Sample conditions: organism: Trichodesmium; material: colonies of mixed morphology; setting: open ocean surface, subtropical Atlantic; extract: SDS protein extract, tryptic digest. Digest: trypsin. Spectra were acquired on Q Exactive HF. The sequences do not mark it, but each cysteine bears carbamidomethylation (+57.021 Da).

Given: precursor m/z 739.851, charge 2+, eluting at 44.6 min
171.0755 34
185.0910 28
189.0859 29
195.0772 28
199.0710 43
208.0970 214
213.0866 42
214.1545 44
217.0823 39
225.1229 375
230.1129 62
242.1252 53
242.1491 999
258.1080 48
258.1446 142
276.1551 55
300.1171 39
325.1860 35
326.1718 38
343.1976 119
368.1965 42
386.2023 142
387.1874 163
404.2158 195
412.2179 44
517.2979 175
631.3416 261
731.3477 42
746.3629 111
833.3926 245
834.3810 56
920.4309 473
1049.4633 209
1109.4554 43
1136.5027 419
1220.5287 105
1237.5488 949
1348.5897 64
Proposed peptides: {"LQTSESSDNLQEK": 0.99}
Matched intensity: 91%
Observed mass: 1477.687 Da
Assignments:
276.1551,y2
404.2158,y3
517.2979,y4
631.3416,y5
746.3629,y6
833.3926,y7
920.4309,y8
1049.4633,y9
1136.5027,y10
1237.5488,y11
242.1491,b2
343.1976,b3
258.1446,y2-H2O
386.2023,y3-H2O
387.1874,y3-NH3
1220.5287,y11-NH3
1348.5897,y12-NH3
225.1229,b2-NH3
325.1860,b3-H2O
326.1718,b3-NH3
412.2179,b4-H2O
214.1545,a2
731.3477,precursor-NH3++
171.0755,int(TS-H2O)
189.0859,int(TS)
199.0710,int(SE-H2O)
217.0823,int(SE)
230.1129,int(QT)
258.1080,int(QE)